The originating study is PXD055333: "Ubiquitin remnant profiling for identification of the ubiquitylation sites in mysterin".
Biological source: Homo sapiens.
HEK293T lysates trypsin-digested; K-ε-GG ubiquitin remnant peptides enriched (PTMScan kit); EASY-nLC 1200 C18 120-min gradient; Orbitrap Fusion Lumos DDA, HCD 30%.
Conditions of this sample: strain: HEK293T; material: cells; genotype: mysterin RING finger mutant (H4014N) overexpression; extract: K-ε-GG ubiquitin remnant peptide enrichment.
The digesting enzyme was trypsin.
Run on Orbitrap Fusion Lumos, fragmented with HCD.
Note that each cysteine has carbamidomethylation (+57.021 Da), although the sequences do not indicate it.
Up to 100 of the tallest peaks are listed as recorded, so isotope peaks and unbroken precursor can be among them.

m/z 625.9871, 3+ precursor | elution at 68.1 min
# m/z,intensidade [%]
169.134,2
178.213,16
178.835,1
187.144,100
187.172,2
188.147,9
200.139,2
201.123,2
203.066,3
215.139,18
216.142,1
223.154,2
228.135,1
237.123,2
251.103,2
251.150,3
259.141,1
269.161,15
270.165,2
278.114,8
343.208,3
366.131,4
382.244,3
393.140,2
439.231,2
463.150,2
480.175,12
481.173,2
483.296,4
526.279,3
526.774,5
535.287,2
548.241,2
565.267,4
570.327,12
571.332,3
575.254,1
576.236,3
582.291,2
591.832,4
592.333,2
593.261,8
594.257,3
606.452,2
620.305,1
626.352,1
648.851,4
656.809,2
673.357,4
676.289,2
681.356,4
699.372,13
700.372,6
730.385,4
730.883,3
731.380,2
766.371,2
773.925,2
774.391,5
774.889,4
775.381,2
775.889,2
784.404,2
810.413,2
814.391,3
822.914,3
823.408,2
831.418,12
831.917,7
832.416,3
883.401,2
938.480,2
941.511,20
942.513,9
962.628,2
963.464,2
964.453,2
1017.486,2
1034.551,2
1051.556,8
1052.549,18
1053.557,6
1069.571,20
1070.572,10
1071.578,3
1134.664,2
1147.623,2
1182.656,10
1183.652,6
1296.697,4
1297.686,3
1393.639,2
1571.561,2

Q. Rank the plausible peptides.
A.
1. TLSDYNIQK(+114.04)ESTLHL	99%

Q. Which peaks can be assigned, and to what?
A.
mz,ion
187.144,a2
188.147,a2 13C
200.139,internal-NI-CO
201.123,internal-LS
203.066,internal-SD
215.139,b2
216.142,b2 13C
228.135,internal-NI
251.150,y2-H2O
269.161,y2
270.165,y2 13C
278.114,internal-YN
366.131,internal-SDY
382.244,y3
393.140,internal-DYN
439.231,internal-STLH
480.175,internal-SDYN
483.296,y4
526.279,y8-H2O++
526.774,y8-NH3++
535.287,y8++
570.327,y5
571.332,y5 13C
591.832,y9++
592.333,y9++ 13C
648.851,y10++
676.289,b6-H2O
681.356,y6-H2O
699.372,y6
700.372,y6 13C
730.385,y11++
730.883,y11++ 13C
731.380,y11++ 13C2
831.418,y13++
831.917,y13++ 13C
832.416,y13++ 13C2
938.480,precursor++
941.511,y7
942.513,y7 13C
1051.556,y8-H2O
1052.549,y8-NH3
1053.557,y8-NH3 13C
1069.571,y8
1070.572,y8 13C
1071.578,y8 13C2
1182.656,y9
1183.652,y9 13C
1296.697,y10

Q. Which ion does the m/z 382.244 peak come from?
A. Ion y3 is the peak at m/z 382.244: the last 3 residues (LHL), charge 1+.

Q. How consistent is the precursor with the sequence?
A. By calculation the m/z is 625.9864, which means an error of +1.1 ppm.

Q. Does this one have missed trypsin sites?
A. None.

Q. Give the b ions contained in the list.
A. b2.